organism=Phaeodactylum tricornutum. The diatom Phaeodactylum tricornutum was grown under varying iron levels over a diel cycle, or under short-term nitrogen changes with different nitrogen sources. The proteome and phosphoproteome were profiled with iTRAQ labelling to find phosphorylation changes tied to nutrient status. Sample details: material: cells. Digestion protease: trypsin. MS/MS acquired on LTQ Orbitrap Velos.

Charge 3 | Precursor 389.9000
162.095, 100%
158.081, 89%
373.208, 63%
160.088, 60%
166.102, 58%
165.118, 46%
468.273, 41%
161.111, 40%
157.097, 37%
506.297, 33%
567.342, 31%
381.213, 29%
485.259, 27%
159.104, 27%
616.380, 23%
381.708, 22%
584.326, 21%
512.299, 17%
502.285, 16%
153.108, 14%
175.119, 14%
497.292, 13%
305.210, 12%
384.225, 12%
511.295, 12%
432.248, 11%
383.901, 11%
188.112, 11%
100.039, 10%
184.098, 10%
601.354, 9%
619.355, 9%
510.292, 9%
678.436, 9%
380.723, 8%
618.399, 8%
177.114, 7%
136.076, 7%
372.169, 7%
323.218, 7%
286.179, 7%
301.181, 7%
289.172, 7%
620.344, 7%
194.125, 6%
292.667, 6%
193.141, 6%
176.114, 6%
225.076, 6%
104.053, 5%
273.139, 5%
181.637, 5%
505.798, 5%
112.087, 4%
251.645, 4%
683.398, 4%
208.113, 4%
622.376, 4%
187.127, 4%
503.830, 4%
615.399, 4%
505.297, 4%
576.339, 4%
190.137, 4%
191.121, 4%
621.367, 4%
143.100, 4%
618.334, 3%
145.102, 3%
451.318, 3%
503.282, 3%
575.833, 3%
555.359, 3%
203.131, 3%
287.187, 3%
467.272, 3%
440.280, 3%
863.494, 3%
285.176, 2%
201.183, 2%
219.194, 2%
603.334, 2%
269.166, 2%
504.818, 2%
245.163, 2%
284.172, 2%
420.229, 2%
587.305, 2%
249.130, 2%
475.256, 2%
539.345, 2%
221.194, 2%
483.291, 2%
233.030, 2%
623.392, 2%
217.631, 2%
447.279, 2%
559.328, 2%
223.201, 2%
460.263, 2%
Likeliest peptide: [iTRAQ8plex]-YVVGNRR (prob. 90%)
Modified residues: an iTRAQ 8-plex tag on the N-terminus | Theoretical neutral mass: 1166.6827 Da | Precursor error: -3.9 ppm | Share of listed intensity explained: 21% | Bonds covered: 4 of 6 | Protein match: UDP-glucose 4-epimerase (PTTT1_LOCUS38702, A0A8J9SSP5) | Residues: 210-216 | Protein's organism: Phaeodactylum tricornutum | Stretches of unproven order: G4-R6
Annotation: 112.087 imm(R-NH3), 136.076 imm(Y), 175.119 y1, 251.645 y4 2+, 292.667 y5-NH3 2+, 301.181 y5 2+, 305.210 whole tag, 383.901 precursor-H2O 3+, 384.225 precursor-NH3 3+, 440.280 a1, 468.273 b1, 485.259 y4-NH3, 497.292 b6 2+, 502.285 y4, 539.345 a2, 567.342 b2, 584.326 y5-NH3, 601.354 y5, 683.398 y6-NH3